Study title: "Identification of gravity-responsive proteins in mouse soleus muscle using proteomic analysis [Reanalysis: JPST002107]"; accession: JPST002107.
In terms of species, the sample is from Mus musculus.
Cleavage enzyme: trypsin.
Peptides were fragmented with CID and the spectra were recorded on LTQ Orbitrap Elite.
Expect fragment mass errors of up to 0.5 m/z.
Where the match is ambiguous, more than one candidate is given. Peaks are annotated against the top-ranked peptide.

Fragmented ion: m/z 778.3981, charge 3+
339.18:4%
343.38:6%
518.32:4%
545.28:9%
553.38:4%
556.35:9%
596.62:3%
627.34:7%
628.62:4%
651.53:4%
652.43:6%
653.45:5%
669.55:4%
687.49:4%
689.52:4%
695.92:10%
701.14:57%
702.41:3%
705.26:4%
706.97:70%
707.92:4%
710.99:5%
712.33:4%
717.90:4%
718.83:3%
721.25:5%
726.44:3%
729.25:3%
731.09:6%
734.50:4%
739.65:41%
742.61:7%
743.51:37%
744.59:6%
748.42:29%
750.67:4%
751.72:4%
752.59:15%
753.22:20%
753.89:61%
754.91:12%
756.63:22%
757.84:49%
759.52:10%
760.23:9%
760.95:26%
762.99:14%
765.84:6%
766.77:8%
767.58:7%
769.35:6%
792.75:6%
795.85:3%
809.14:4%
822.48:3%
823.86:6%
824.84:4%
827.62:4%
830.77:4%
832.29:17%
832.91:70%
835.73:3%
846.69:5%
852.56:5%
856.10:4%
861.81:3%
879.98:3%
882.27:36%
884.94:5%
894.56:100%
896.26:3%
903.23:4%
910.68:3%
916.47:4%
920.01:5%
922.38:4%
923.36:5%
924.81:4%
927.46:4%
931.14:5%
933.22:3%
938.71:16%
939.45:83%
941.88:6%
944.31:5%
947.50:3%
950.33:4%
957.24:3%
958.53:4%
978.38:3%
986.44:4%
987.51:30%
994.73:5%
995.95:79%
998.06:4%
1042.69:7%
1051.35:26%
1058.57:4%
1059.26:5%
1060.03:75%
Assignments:
m/z 518.32: y4
m/z 753.22: y13^2+
m/z 832.91: y14^2+
m/z 882.27: y15^2+
m/z 939.45: y16^2+
m/z 995.95: y17^2+
m/z 1060.03: y18^2+
m/z 706.97: y18^3+
m/z 759.52: b13^2+
Possible identities:
1. TIQLNVC[Carbamidomethyl]N[Deamidated]SEEVEKAVETIR | uncertain
2. TIQLN[Deamidated]VC[Carbamidomethyl]NSEEVEKAVETIR | outside chance
The site of the modification is ambiguous.